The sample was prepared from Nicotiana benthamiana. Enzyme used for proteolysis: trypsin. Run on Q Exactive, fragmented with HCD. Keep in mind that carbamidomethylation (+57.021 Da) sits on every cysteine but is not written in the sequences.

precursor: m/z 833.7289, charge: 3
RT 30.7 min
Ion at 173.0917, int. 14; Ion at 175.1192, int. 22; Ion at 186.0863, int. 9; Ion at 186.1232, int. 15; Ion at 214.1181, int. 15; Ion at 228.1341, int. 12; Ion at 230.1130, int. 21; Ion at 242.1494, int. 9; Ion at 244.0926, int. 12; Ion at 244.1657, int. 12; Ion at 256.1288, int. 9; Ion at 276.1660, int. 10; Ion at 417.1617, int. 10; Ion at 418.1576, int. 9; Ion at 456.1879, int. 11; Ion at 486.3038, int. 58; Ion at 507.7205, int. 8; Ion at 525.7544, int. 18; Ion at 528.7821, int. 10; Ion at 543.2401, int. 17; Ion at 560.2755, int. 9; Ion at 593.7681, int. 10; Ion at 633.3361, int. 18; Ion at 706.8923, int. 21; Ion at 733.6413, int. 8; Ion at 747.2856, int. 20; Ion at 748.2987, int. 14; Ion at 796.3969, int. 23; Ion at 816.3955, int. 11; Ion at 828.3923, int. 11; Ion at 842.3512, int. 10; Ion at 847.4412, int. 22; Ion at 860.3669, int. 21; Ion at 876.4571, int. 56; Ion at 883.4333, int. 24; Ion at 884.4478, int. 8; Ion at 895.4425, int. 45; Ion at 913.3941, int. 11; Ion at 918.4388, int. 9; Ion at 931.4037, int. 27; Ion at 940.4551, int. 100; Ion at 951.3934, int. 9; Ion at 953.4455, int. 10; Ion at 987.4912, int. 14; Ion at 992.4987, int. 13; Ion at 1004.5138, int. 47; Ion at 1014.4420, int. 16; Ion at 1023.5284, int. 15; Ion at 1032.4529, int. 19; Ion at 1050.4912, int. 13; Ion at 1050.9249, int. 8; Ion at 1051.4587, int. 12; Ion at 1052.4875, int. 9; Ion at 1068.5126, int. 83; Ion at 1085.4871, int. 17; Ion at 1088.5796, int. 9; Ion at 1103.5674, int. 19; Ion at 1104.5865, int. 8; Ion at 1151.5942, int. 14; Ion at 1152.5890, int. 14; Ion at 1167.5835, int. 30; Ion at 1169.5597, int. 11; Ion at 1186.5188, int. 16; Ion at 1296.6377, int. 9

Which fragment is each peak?
y1 +R (175.1192), y2 +T (276.1660), y4 +PI (486.3038), y5 +M(ox) (633.3361), y6 +Y (796.3969), y7 +S (883.4333), y8 +G (940.4551), y9 +Q (1068.5126), y10 +V (1167.5835), b3 +AGD (244.0926), b5 +SS (418.1576), b8 +AEE (747.2856), b9 +L (860.3669), b10 +A (931.4037), b11 +T (1032.4529), y3-H2O++ (186.1232), y8-CH4SO (876.4571), y9-CH4SO (1004.5138), y9-H2O (1050.4912), y9-H2O++ (525.7544), b9-H2O (842.3512), b10-H2O (913.3941), b11-H2O (1014.4420), b12-H2O (1085.4871), b13-H2O (1186.5188), internal-AT (173.0917), internal-QG (186.0863), internal-QV (228.1341), internal-TQ (230.1130), internal-SAEE (417.1617)

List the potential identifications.
AGDSSAEELATATQVQGSYM(ox)PITR
Assignment confidence: 99%
Could also be: none close

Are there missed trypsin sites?
No site was missed.